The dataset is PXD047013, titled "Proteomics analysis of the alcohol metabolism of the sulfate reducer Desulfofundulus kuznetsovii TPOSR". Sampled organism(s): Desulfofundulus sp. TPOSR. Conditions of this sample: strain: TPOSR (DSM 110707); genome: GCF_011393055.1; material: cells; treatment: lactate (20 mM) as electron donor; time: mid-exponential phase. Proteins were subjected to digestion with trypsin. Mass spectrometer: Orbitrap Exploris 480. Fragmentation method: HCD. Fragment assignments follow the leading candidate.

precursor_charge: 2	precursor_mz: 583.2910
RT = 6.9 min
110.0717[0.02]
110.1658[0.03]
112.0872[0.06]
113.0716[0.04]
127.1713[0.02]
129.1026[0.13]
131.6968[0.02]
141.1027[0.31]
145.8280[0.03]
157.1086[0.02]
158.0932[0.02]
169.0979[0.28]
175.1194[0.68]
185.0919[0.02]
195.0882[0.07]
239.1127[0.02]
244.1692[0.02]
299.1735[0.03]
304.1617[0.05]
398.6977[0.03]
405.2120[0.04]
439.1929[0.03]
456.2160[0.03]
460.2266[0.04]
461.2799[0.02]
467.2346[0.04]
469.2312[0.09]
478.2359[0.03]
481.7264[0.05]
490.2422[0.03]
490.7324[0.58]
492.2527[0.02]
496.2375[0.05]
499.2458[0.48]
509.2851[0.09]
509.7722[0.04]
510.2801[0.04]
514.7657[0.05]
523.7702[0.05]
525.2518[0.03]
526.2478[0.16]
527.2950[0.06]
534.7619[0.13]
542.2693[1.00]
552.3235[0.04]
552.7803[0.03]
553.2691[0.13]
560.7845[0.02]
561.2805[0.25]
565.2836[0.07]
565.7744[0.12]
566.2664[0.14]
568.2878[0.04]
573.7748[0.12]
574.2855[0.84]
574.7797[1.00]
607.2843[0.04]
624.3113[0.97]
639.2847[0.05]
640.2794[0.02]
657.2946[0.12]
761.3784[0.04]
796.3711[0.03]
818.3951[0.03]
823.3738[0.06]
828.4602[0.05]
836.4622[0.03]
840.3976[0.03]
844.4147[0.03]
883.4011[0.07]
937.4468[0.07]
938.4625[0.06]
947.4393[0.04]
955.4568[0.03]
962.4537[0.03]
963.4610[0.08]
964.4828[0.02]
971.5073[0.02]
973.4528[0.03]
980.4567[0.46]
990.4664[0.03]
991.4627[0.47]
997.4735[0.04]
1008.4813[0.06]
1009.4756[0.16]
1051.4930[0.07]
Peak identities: y_1 175.1194, y_2 304.1617, y_3 405.2120, y_4 542.2693, y_5 657.2946, y_8 997.4735, y_8^2+ 499.2458, y_9^2+ 534.7619, b_2 169.0979, b_5 509.2851, b_6 624.3113, b_7 761.3784, b_9 991.4627, b_9^2+ 496.2375, y_1-H2O 157.1086, y_1-NH3 158.0932, y_5-H2O 639.2847, y_6-NH3 796.3711, y_7-NH3 883.4011, y_8-NH3 980.4567, y_8-H2O^2+ 490.2422, y_8-NH3^2+ 490.7324, y_9-NH3 1051.4930, y_9-NH3^2+ 526.2478, b_5-NH3 492.2527, b_6-NH3 607.2843, b_8-H2O 844.4147, b_9-H2O 973.4528, a_2 141.1027, a_9 963.4610, p-H2O^2+ 574.2855, p-NH3^2+ 574.7797, int. PS 185.0919, int. HT 239.1127, imm(H) 110.0717, imm(R-NH3) 112.0872
Peptide matches:
1. PAPSRDHTER [very high, 99%]
Mods: none
Calculated monoisotopic mass: 1164.5636 Da
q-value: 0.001
Specificity: one end was not made by the enzyme